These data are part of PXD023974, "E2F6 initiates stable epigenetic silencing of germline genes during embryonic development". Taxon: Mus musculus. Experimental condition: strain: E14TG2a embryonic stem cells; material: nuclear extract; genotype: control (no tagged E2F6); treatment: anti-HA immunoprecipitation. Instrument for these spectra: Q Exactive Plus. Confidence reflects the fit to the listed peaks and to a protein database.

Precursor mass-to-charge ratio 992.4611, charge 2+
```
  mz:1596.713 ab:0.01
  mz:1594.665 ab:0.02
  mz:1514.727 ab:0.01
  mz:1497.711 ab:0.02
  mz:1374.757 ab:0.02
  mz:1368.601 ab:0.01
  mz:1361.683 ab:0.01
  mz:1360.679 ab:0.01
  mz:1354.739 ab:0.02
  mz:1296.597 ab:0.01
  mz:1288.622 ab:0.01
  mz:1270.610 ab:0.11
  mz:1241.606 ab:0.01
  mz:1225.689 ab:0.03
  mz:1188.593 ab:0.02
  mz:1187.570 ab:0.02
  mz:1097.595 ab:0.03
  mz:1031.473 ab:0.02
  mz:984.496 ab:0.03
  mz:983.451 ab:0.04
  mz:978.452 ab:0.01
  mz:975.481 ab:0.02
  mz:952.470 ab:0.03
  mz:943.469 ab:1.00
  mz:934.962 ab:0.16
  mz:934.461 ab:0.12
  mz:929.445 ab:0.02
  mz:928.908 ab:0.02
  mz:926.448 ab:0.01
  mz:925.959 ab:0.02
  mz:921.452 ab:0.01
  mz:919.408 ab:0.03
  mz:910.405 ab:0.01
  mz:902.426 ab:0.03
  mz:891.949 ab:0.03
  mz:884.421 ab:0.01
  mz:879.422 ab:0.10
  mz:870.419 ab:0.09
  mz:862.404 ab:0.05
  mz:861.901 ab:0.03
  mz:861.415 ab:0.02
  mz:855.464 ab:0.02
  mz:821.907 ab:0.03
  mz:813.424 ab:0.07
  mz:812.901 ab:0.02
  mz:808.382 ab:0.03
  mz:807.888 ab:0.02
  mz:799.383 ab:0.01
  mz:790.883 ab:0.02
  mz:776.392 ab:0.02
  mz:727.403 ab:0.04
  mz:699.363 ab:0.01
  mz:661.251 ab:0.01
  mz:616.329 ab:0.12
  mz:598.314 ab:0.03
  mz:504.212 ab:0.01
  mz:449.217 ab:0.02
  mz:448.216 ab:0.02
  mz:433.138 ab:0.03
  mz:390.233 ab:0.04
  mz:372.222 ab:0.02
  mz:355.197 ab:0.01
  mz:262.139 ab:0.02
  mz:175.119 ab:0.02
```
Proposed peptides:
1) MEGDVEKLERT[+79.9663]PEKDK, very high
PTMs: phosphorylation on T11
Molecular formula: C79H135N22O33PS
Observed mass: 1982.908 Da
Stretches of unproven order: M1-E2, G3-D4, V5-E6, K7-L8, P12-E13
Ions assigned:
262.14: y2
390.23: y3
616.33: y5
776.39: y12++
862.40: y14++
433.14: b4
661.25: b6
902.43: b8
1031.47: b9
1187.57: b10
1368.60: b11
1594.67: b13
861.90: b14++
919.41: b15++
372.22: y3-H2O
598.31: y5-H2O
699.36: y6-H3PO4
855.46: y7-H3PO4
984.50: y8-H3PO4
1097.60: y9-H3PO4
1225.69: y10-H3PO4
1354.74: y11-H3PO4
727.40: y12-H3PO4++
813.42: y14-H3PO4++
884.42: b8-H2O
1270.61: b11-H3PO4
812.90: b14-H3PO4++
870.42: b15-H3PO4++
910.41: b15-H2O++
943.47: precursor-H3PO4++
983.45: precursor-H2O++
355.20: int. PEK